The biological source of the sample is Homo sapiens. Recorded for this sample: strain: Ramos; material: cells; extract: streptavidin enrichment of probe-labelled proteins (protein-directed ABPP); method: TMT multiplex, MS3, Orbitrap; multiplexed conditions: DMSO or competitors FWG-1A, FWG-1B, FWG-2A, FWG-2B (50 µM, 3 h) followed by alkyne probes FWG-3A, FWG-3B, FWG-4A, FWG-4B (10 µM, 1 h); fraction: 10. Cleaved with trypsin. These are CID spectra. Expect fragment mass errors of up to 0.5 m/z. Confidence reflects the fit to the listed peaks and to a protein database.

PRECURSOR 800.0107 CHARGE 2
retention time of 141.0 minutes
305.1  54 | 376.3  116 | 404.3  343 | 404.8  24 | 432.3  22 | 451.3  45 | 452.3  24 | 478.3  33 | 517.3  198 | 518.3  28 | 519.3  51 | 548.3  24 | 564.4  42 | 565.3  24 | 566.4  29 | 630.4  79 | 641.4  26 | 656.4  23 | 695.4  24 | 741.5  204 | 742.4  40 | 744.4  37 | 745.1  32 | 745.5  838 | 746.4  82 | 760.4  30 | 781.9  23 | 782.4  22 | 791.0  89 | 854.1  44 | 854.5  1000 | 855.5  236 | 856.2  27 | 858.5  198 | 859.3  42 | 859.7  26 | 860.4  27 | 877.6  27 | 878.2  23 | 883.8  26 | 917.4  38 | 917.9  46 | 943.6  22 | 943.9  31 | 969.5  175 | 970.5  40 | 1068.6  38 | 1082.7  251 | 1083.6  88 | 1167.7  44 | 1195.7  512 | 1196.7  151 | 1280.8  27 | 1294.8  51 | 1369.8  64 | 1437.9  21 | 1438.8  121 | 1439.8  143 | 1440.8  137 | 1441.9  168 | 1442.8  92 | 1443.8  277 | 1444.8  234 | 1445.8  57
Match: (tmtpro)-VILDLPLVIGSR (high, 99%)
Modified residues: a TMTpro tag on the N-terminus
Chemical formula: C68[13C]7H132N16[15N]2O19
Theoretical neutral mass: 1598.0092 Da
Precursor error: -1.5 ppm
Explained intensity: 68%
Cleavages seen: 8 of 11
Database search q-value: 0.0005
Protein: Thioredoxin-interacting protein (TXNIP, Q9H3M7)
Residues the ladder does not order: P6-L7, G10-R12
Fragment ions: 854.5 y8, 745.5 b4, 1195.7 y11, 404.3 b1, 1082.7 y10, 855.5 y8+i, 741.5 y7, 517.3 b2, 858.5 b5, 969.5 y9, 1196.7 y11+i, 376.3 a1, 791.0 precursor-18(2+), 1083.6 y10+i, 746.4 b4+i, 630.4 b3, 1167.7 b8, 970.5 y9+i, 742.4 y7+i, 1068.6 b7, 518.3 b2+i, 1280.8 b9, 432.3 y4